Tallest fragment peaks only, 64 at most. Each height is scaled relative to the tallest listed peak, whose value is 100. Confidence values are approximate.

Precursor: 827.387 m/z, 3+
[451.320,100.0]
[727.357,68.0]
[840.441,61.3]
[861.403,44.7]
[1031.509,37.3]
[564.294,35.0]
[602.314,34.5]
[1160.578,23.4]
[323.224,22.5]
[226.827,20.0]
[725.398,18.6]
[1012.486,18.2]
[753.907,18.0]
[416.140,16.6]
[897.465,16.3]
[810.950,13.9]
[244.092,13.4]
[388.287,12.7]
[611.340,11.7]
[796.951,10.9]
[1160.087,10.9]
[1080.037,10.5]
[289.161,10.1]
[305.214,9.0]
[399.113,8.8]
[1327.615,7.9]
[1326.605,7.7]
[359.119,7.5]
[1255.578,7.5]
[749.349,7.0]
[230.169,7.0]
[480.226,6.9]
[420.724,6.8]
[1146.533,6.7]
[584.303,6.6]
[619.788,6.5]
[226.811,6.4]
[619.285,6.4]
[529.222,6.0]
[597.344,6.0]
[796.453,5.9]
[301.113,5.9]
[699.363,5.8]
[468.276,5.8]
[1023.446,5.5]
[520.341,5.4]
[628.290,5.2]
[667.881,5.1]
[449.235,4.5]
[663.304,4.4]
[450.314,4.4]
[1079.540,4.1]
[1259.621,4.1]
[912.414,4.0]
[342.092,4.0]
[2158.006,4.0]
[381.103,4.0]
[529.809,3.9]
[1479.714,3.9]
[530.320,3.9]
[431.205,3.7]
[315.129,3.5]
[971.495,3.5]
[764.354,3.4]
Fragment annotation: y1 +K(tmtpro) = 451.32; y2 +C(triox) = 602.31; y3 +M(ox) = 749.35; y4 +Y = 912.41; b3 +(tmtpro)-GSD = 564.29; b4 +Y = 727.36; b5 +I = 840.44; b6 +G = 897.47; b7 +D = 1012.49; b9 +QD = 1255.58; b10 +A = 1326.61; y2-H2O = 584.30; y5-H2O = 1023.45; a4 = 699.36; internal DQ = 244.09; internal GDQ = 301.11; internal QDA = 315.13; internal DQD = 359.12; internal GDQD = 416.14; intact tag = 305.21; b10 isotope = 1327.62
Top candidate: (tmtpro)-GSDYIGDQDAIEYM(ox)C(triox)K(tmtpro)
Posterior probability: 90%
Could also be: none
Modified residues: a TMTpro tag on the N-terminus, oxidation on M14, trioxidation on C15 and a TMTpro tag on K16; Formula: C92[13C]14H164N20[15N]4O39S2; Monoisotopic mass: 2479.1380 Da; Matched intensity: 51%; Bonds covered: 11 of 15; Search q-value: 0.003; Residues the ladder does not order: G1-D3, Q8-D9, I11-E12

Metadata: The protease here was trypsin. The spectra were recorded on Orbitrap Fusion Lumos.